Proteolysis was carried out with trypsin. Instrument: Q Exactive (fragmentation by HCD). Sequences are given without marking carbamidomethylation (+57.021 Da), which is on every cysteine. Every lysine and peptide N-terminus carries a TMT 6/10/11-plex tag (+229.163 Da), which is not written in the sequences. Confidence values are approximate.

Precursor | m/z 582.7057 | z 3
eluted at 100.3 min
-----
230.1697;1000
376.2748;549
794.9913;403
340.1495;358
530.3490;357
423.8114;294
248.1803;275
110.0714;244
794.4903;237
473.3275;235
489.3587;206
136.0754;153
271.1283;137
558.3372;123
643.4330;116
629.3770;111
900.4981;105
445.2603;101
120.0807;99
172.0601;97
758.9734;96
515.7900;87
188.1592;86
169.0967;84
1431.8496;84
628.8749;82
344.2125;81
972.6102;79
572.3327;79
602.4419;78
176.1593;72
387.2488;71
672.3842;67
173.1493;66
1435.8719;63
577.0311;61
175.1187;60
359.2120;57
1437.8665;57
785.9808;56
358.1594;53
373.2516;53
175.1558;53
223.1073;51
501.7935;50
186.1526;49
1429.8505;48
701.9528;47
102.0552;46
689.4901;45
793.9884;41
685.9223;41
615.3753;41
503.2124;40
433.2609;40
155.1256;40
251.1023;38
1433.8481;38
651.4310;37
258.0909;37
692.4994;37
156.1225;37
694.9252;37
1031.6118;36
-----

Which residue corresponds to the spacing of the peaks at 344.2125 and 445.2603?
The match is threonine (T): gap 101.0478, residue mass 101.0477.

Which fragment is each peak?
| m/z | ion |
|---|---|
| 376.2748 | y(1) |
| 489.3587 | y(2) |
| 423.8114 | y(3)²⁺ |
| 651.4310 | y(7)²⁺ |
| 701.9528 | y(8)²⁺ |
| 344.2125 | b(1) |
| 445.2603 | b(2) |
| 672.3842 | b(4) |
| 900.4981 | b(6) |
| 629.3770 | b(7)²⁺ |
| 685.9223 | b(8)²⁺ |
| 530.3490 | a(3) |
| 577.0311 | precursor-NH3³⁺ |
| 230.1697 | whole tag |

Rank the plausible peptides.
NTLNIDKLK
Confidence: near certain, 99%